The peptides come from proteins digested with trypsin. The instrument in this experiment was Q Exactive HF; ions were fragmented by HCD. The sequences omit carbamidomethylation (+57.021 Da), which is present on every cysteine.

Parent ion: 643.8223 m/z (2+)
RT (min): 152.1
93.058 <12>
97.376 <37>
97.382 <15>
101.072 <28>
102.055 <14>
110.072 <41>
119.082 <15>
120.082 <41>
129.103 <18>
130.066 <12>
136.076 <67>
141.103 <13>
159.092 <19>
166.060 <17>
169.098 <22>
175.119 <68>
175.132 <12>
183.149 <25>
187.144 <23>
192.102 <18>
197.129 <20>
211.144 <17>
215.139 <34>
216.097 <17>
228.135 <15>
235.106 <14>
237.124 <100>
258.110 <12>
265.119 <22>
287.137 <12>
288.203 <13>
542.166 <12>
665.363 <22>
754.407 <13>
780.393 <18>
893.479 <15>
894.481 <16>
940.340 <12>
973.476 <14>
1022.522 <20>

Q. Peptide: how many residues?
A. It has 10 residues.

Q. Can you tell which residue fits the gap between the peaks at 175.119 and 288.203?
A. The peaks are 113.084 apart, matching leucine or isoleucine (L/I) with residue mass 113.084.

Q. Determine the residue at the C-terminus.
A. Arginine (R).

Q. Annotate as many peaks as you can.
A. y1 at 175.119, y2 at 288.203, y5 at 665.363, y6 at 780.393, y7 at 893.479, y8 at 1022.522, b2 at 265.119, a2 at 237.124, int. TL-CO at 187.144, int. TL-H2O at 197.129, int. TL at 215.139, imm E at 102.055, imm F at 120.082, imm Y at 136.076, y7 13C at 894.481

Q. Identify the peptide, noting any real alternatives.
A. TYELDFETLR
How sure: 99%

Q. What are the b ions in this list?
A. b2.

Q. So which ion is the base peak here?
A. For m/z 237.124, the assignment is a2: the first 2 residues (TY), charge 1+, minus CO.